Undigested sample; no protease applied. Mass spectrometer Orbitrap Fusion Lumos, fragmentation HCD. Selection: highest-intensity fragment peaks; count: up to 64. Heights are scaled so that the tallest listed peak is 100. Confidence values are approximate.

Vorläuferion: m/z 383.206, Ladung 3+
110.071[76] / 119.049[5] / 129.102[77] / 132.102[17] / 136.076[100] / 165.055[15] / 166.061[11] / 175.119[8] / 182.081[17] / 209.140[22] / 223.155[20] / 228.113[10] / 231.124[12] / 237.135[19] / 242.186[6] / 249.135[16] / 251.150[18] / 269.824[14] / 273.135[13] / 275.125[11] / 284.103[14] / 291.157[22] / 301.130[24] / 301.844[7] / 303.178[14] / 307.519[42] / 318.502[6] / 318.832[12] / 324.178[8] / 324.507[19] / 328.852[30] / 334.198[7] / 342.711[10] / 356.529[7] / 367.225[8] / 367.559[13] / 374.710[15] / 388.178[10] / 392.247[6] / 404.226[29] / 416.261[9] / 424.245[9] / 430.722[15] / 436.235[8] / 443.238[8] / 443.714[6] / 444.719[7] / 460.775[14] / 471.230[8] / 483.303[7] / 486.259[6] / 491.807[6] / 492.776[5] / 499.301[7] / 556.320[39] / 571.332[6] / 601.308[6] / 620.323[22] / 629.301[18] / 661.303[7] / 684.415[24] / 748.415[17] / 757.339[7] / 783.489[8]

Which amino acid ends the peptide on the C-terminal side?
Leucine or isoleucine, L/I.

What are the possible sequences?
YHVKGM[Oxidation]QRI, 99%

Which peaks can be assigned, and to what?
m/z 132.102: y1
m/z 416.261: y3
m/z 620.323: y5
m/z 748.415: y6
m/z 374.710: y6 2+
m/z 424.245: y7 2+
m/z 492.776: y8 2+
m/z 328.852: y8 3+
m/z 301.130: b2
m/z 499.301: y4-CH4SO
m/z 556.320: y5-CH4SO
m/z 684.415: y6-CH4SO
m/z 342.711: y6-CH4SO 2+
m/z 783.489: y7-CH4SO
m/z 392.247: y7-CH4SO 2+
m/z 460.775: y8-CH4SO 2+
m/z 273.135: a2
m/z 110.071: immonium H
m/z 136.076: immonium Y